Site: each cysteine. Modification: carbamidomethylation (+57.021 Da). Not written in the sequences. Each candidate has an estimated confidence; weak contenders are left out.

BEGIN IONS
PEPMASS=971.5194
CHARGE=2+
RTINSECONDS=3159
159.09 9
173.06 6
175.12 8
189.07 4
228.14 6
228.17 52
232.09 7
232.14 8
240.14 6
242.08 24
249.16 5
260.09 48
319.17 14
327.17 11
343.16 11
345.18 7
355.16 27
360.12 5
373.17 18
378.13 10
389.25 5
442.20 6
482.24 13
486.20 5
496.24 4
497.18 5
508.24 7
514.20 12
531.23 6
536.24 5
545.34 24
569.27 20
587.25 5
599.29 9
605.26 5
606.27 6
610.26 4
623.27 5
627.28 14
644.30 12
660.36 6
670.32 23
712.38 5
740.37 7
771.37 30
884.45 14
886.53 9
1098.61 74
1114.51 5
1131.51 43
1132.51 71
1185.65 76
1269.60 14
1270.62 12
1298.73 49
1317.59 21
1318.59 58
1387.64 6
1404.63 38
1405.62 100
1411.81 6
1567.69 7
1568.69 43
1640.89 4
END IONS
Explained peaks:
y1 175.12
b2 189.07
int. IDN 343.16
y3 389.25
b5-NH3 514.20
b5 531.23
y5 545.34
b6-NH3 627.28
b6 644.30
y6 660.36
b7-NH3 740.37
y10 1098.61
y11 1185.65
y12 1298.73
y13 1411.81
y15 1640.89
Match: GMIDNLLSPDLIDGVLTR
Confidence: near certain, 99%
Competing matches: nothing close
Mods: none
Elemental formula: C84H144N22O28S
Likely co-fragmented peptide: DGSLYSWCSLTTSYSGR, charge 2, m/z 970.43; its peaks: b2 173.06, y2 232.14, b3 260.09, y3 319.17, b4 373.17, y4 482.24, b5 536.24, y5 569.27, y6 670.32, y7 771.37, y8 884.45, y10 1131.51, y11 1317.59, y12 1404.63, y13 1567.69

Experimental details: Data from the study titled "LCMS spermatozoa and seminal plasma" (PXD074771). The sample derives from Equus caballus. The sample: material: seminal plasma. The protease here was trypsin. Which instrument and fragmentation? Q Exactive HF and HCD.